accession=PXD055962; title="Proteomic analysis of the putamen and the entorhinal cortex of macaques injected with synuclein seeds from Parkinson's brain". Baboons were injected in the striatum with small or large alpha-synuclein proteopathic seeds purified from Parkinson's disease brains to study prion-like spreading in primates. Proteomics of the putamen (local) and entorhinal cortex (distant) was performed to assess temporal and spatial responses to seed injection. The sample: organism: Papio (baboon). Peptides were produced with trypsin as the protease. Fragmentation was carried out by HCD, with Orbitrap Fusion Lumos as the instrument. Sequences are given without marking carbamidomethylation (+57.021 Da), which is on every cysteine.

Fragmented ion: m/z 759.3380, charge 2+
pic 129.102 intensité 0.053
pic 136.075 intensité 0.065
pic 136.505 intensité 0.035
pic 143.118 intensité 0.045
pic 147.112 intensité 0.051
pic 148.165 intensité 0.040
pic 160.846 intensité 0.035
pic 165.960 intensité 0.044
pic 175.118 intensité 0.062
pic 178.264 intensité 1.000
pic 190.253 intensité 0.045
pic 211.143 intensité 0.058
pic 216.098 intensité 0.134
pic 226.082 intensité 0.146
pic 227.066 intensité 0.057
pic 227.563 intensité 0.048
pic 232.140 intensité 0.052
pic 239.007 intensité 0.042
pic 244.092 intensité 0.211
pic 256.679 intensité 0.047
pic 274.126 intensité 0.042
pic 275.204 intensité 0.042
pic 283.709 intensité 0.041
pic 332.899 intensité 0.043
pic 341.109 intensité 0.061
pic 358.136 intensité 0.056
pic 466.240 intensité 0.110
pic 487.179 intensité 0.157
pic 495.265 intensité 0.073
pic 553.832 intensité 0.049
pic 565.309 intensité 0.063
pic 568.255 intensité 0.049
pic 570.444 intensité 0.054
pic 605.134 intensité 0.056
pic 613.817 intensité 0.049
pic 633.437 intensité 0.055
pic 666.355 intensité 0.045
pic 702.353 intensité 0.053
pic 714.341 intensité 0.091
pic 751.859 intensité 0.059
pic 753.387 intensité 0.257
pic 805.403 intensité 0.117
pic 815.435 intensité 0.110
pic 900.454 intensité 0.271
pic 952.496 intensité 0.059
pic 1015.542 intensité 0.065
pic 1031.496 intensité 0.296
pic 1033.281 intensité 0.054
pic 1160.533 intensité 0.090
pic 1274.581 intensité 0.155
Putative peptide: NENEMFSTVFSGR
Conf.: secure
Formula: C64H96N18O23S | Calculated mass: 1516.6616 Da | Error: -0.1 ppm | Intensity explained: 44% | Bonds covered: 10 of 12 | Neutral mass: 1516.661 Da
Labelled peaks:
175.118 y1 +R
232.140 y2 +G
466.240 y4 +FS
565.309 y5 +V
666.355 y6 +T
753.387 y7 +S
900.454 y8 +F
1031.496 y9 +M
1160.533 y10 +E
1274.581 y11 +N
244.092 b2 +NE
358.136 b3 +N
487.179 b4 +E
226.082 b2-H2O
227.066 b2-NH3
341.109 b3-NH3
216.098 a2